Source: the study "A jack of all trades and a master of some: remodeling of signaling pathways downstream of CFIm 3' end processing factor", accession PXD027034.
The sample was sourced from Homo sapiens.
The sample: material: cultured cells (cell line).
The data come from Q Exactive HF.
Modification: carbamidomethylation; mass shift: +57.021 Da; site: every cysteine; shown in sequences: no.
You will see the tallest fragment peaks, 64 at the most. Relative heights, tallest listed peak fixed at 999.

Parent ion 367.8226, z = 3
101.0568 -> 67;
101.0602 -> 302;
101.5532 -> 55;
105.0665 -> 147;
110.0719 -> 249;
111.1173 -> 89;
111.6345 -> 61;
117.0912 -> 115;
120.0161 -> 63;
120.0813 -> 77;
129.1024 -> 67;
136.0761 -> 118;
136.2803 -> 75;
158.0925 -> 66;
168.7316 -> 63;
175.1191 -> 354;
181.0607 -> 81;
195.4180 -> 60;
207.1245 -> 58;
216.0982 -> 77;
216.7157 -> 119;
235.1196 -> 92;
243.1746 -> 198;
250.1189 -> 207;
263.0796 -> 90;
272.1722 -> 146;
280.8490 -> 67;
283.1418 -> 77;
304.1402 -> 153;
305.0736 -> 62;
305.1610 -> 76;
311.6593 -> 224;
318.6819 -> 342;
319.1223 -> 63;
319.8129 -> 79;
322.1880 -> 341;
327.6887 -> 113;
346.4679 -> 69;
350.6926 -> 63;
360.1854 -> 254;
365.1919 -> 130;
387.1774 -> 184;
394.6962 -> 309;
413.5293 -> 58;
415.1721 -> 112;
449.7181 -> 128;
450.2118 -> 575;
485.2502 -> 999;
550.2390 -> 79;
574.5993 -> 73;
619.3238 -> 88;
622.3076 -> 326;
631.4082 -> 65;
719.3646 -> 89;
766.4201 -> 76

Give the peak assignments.
y1+	175.1191
y2+	322.1880
y3+	485.2502
y4+	622.3076
y4++	311.6593
y5+	719.3646
y5++	360.1854
b2+	216.0982
y1-NH3+	158.0925
y2-NH3+	305.1610
y6-H3PO4++	394.6962
int. PH-CO	207.1245
int. PH	235.1196
imm H	110.0719
imm F	120.0813
imm Y	136.0761

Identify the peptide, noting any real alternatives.
- SQS(+79.97)PHYFR 0.98